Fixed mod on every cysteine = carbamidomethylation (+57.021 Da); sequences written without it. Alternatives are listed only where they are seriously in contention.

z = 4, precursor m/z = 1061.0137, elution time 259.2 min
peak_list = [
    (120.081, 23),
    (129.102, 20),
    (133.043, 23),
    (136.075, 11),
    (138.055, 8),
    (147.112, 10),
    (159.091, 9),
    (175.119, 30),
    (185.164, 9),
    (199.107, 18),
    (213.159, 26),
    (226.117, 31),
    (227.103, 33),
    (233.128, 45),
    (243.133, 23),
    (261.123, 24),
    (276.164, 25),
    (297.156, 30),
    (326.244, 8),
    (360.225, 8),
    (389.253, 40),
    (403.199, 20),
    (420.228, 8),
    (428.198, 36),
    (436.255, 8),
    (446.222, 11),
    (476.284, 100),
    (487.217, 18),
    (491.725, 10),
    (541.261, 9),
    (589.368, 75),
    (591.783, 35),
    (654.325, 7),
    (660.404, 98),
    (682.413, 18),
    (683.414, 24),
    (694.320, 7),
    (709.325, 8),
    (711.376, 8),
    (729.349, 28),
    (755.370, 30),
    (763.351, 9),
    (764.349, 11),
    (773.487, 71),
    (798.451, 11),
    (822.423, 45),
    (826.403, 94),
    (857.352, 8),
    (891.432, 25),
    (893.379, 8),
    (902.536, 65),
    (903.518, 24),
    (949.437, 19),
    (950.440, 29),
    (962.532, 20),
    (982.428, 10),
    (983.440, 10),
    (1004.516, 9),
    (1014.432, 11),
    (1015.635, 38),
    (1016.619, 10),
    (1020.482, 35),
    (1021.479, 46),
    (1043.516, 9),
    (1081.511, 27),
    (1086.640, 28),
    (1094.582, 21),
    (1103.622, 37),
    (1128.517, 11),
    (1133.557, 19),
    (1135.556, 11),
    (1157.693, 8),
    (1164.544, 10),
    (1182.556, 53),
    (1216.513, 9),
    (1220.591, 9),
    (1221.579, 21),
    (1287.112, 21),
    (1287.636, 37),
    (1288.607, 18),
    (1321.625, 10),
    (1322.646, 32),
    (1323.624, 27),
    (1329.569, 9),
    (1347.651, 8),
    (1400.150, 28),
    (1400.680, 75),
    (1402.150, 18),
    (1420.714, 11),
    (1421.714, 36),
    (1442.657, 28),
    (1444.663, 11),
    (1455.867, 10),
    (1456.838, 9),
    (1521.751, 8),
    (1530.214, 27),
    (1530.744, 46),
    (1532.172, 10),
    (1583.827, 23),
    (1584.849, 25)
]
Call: MPQAPPSLCVTPYPEPSECSWKDPEAEAALELALSITR, probability 90%
Molecular formula: C186H290N46O61S3 | Precursor mass error: +2.1 ppm | Organism: Homo sapiens | Observed mass: 4240.026 Da | Order not fixed by the main ion series: M1-A4, P5-S7, C9-V10, P12-Y13, P14-E15, P16-D23, P24-E27, A29-L30
Assignments: [(133.043, "imm C(cam)"), (136.075, "imm Y"), (159.091, "imm W"), (175.119, "y1"), (276.164, "y2"), (297.156, "internal PQA"), (389.253, "y3"), (428.198, "b4"), (476.284, "y4"), (487.217, "internal PYPE"), (589.368, "y5"), (654.325, "internal PPSLCV"), (660.404, "y6"), (709.325, "b7"), (773.487, "y7"), (822.423, "b8"), (902.536, "y8"), (1020.482, "y27^3"), (1081.511, "b10"), (1086.640, "y10"), (1157.693, "y11"), (1164.544, "b11-H2O"), (1182.556, "b11"), (1287.112, "y23^2"), (1329.569, "b23^2"), (1442.657, "b13"), (1521.751, "b14-H2O"), (1530.214, "y27^2")]

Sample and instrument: Taxon: Homo sapiens. Proteolysis was carried out with trypsin. The fragmentation method was HCD.